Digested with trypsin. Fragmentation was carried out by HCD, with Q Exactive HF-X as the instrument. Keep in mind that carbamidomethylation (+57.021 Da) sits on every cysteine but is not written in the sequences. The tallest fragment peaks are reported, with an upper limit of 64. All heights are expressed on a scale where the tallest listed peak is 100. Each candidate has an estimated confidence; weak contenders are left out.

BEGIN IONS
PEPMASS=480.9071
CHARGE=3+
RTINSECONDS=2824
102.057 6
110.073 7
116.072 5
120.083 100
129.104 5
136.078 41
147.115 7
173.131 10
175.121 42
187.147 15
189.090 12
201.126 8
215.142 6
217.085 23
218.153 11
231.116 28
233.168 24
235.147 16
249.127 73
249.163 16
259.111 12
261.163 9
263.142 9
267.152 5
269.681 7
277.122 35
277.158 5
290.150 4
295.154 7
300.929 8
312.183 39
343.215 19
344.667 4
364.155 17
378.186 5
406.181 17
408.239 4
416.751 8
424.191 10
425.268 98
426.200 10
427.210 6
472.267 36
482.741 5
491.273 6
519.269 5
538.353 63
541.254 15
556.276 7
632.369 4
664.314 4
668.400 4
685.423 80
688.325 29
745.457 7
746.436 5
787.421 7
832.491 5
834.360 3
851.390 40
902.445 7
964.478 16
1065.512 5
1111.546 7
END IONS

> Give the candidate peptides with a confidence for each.
ISEFLYFNHDR [0.99]

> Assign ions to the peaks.
  102.057 immonium E
  110.073 immonium H
  120.083 immonium F
  136.078 immonium Y
  173.131 a(2)+
  175.121 y(1)+
  201.126 b(2)+
  290.150 y(2)+
  344.667 y(5)++
  364.155 SEF internal
  426.200 y(6)++
  427.210 y(3)+
  482.741 y(7)++
  541.254 y(4)+
  556.276 y(8)++
  664.314 y(10)++
  688.325 y(5)+
  834.360 y(6)-NH3+
  851.390 y(6)+
  964.478 y(7)+
  1111.546 y(8)+

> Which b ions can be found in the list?
b2.

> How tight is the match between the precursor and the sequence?
With a calculated m/z of 480.9017, the error comes to +11.2 ppm.

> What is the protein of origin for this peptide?
Sugar ABC transporter substrate-binding protein (MX635_02780, A0A4R9CL12, Carnobacterium divergens), residues 423 to 433 (shared; other genes: 1).